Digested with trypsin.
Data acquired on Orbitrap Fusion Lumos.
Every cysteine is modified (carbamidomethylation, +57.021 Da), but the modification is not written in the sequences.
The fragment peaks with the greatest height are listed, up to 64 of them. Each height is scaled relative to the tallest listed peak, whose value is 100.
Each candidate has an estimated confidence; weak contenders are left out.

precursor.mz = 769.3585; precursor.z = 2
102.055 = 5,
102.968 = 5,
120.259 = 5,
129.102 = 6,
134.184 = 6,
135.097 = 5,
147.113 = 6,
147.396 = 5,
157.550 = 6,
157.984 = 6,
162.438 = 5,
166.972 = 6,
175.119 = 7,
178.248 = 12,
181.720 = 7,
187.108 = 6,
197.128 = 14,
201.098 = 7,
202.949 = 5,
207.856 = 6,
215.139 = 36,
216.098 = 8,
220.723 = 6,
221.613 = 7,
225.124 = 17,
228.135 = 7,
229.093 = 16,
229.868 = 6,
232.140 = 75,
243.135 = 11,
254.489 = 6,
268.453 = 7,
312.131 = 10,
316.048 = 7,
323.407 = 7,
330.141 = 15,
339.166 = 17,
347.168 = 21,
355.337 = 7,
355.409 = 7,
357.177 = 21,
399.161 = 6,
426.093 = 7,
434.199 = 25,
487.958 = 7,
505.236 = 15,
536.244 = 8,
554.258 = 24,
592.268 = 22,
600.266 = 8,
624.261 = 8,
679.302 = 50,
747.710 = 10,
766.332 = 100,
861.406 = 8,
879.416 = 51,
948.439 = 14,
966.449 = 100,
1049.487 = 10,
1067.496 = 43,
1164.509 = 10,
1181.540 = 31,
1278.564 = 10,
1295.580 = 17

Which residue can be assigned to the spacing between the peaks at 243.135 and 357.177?
The difference is 114.042, which corresponds to asparagine (N), residue mass 114.043.

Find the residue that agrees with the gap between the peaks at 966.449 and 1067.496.
Spacing 101.047 -> threonine (T), residue mass 101.048.

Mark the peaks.
175.119 y1 +R, 232.140 y2 +G, 347.168 y3 +N[+0.9840], 434.199 y4 +S, 505.236 y5 +A, 592.268 y6 +S, 679.302 y7 +S, 766.332 y8 +S, 879.416 y9 +L, 966.449 y10 +S, 1067.496 y11 +T, 1181.540 y12 +N, 1295.580 y13 +N, 243.135 b2 +EL, 357.177 b3 +N, 330.141 y3-NH3, 861.406 y9-H2O, 948.439 y10-H2O, 1049.487 y11-H2O, 1164.509 y12-NH3, 1278.564 y13-NH3, 225.124 b2-H2O, 339.166 b3-H2O, 554.258 b5-H2O, 102.055 a1, 215.139 a2, 201.098 NN-CO internal, 216.098 NT internal, 228.135 LN internal, 229.093 NN internal

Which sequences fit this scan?
ELNNTSLSSSASN[+0.9840]GR
Assignment confidence: 99%
Not ruled out: none

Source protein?
Chromate transport protein (CLI71_04555, A0A1P8JI00), residues 8 to 22 (not unique: other genes encoding it, 3).

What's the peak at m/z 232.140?
m/z 232.140 corresponds to y2, i.e. the last 2 residues (GR), charge 1+.

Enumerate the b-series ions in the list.
b2 and b3.